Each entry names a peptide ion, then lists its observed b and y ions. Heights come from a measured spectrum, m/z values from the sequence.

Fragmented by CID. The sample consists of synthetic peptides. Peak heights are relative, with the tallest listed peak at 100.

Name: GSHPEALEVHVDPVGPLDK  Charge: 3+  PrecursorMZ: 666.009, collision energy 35
236.642 2 y4 2+
262.140 1 y2
282.120 8 b3
472.277 2 y4
529.298 27 y5
538.790 11 y10 2+
579.252 15 b6
588.325 18 y11 2+
628.366 1 y6
636.304 38 b12 2+
692.336 1 b7
709.388 1 y13 2+
725.419 36 y7
734.365 4 b14 2+
744.906 5 y14 2+
762.876 4 b15 2+
809.428 4 y15 2+
821.379 17 b8
840.446 21 y8
857.954 100 y16 2+
867.944 4 b17 2+
920.447 13 b9
925.458 9 b18 2+
926.484 4 y17 2+
939.515 16 y9
1076.573 4 y10
1175.642 1 y11

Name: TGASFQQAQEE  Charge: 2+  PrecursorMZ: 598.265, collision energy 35
230.114 4 b3
277.103 35 y2
317.146 5 b4
405.162 27 y3
464.214 20 b5
476.199 48 y4
592.273 1 b6
604.257 5 y5
720.331 39 b7
732.316 28 y6
791.368 45 b8
879.384 10 y7
919.427 100 b9
966.416 6 y8
1048.469 48 b10

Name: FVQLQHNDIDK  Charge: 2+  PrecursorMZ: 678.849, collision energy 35
247.144 12 b2
262.140 14 y2
371.180 2 y6 2+
375.203 65 b3
434.227 1 b7 2+
435.209 2 y7 2+
488.287 13 b4
490.251 19 y4
491.751 7 y8 2+
548.283 13 b9 2+
555.781 46 y9 2+
604.294 35 y5
605.796 35 b10 2+
616.345 11 b5
741.353 75 y6
753.404 18 b6
867.447 7 b7
869.411 34 y7
982.474 100 b8
1095.558 31 b9
1110.554 22 y9
1210.585 33 b10